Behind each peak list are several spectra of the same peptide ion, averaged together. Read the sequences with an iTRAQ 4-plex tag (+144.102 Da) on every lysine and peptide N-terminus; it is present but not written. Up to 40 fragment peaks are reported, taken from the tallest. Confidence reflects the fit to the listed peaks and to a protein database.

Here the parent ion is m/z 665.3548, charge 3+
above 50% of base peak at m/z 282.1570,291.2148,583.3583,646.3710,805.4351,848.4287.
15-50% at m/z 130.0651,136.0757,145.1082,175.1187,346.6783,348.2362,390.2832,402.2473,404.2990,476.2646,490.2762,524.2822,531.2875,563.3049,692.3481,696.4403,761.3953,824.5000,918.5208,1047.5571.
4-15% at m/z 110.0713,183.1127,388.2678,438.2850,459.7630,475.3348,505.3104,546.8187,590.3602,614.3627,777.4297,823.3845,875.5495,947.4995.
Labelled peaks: {"y(1) +R": 175.1187, "y(4) +MVA": 476.2646, "y(6) +GI": 646.3710, "y(7) +D": 761.3953, "y(8) +S": 848.4287, "y(9) +V": 947.4995, "b(3) +RFD": 563.3049, "b(3)²⁺": 282.1570, "b(4) +E": 692.3481, "b(4)²⁺": 346.6783, "b(5) +I": 805.4351, "b(6) +L": 918.5208, "b(6)²⁺": 459.7630, "b(7) +E": 1047.5571, "b(7)²⁺": 524.2822, "a(5)": 777.4297, "whole tag": 145.1082}
Rank 1: RFDEILEVSDGIMVAR
Confidence in the match: near certain
Close rivals: -
Monoisotopic mass: 1993.0424 Da; Backbone bonds with an ion: 10 of 15

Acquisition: Sample organism: Plasmodium falciparum. Fragmentation technique: HCD.